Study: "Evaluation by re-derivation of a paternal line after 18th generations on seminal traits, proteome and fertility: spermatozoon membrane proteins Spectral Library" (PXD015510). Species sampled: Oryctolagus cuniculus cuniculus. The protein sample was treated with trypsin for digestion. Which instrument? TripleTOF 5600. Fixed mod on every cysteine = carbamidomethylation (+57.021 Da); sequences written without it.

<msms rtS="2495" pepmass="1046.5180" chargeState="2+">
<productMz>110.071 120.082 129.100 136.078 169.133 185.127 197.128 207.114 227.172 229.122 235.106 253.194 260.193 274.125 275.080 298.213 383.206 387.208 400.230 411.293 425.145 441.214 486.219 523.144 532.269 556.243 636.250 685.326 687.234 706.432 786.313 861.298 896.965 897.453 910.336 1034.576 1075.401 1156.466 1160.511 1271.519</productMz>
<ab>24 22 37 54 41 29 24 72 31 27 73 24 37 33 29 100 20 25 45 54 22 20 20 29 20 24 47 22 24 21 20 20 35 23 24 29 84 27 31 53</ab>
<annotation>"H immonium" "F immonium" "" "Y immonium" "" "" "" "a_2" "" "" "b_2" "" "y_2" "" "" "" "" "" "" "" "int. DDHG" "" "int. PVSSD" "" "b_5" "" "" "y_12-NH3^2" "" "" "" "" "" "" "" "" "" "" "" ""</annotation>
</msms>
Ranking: {"AYTPVSSDDDHGFVDLIIK": 0.60}